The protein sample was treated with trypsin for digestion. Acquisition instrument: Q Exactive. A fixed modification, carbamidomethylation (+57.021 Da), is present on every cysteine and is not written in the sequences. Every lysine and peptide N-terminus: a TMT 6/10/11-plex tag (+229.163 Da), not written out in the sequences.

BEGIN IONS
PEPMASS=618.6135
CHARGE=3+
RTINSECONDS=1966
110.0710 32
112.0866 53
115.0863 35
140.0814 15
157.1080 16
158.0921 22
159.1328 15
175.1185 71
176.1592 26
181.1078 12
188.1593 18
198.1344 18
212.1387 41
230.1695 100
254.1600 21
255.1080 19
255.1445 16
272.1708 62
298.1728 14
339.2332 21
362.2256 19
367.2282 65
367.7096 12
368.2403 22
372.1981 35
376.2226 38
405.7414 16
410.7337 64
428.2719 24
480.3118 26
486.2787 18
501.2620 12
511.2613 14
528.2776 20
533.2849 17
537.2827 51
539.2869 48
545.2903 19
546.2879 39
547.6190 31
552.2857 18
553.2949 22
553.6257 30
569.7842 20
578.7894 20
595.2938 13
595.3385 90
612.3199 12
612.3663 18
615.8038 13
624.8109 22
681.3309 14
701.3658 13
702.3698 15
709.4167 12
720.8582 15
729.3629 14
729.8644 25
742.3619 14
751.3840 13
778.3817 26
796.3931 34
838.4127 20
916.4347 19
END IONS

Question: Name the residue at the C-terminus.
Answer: Arginine, i.e. R.

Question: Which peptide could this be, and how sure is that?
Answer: HLDRS[Phospho]PES[Phospho]DRPR (very strong, 99%)

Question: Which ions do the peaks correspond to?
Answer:
y1 175.12
y2 272.17
y3 428.27
b1 367.23
b2 480.31
b3 595.34
b3++ 298.17
b4++ 376.22
y1-H2O 157.11
y1-NH3 158.09
y2-H2O 254.16
y2-NH3 255.14
y5-H3PO4 612.32
y7-H3PO4 838.41
b4-NH3++ 367.71
b5-H3PO4++ 410.73
a1 339.23
immonium H 110.07
immonium R-NH3 112.09
whole tag 230.17

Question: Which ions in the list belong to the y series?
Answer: y1, y2 and y3.

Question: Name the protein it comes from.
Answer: RNA-binding protein 15 (RBM15, Q96T37), residues 652 to 663.